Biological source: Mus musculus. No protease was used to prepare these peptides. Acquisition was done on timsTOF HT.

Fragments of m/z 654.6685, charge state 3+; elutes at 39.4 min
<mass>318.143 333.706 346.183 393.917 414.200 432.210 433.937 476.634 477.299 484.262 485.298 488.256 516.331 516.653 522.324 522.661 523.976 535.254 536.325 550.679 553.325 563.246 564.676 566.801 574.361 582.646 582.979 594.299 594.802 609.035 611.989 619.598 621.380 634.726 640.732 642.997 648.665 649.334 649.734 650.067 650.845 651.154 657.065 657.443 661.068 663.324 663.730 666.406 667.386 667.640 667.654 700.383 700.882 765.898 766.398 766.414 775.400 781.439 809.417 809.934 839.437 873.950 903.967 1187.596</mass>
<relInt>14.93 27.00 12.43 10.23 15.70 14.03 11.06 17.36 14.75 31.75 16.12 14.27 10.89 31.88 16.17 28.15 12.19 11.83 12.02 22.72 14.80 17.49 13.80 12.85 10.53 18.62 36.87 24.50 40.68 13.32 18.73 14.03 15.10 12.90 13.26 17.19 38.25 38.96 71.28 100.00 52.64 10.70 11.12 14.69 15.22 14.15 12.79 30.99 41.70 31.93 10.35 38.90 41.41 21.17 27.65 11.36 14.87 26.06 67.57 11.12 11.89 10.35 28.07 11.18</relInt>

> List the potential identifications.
{"[Acetyl]-SSKSMVLGYWDIRGLAH": "99%"}

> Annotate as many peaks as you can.
333.706 = y6(2+); 414.200 = b4-18; 432.210 = b4; 484.262 = y8(2+); 535.254 = a5; 553.325 = y5; 563.246 = b5; 582.646 = y15(3+); 582.979 = y15(3+) iso1; 594.299 = y10(2+); 648.665 = precursor-18(3+); 650.845 = y11(2+); 666.406 = y6; 700.383 = y12(2+); 700.882 = y12(2+) iso1; 765.898 = y13(2+); 766.398 = y13(2+) iso1; 775.400 = b7; 781.439 = y7; 809.417 = y14(2+); 903.967 = b16(2+); 1187.596 = y10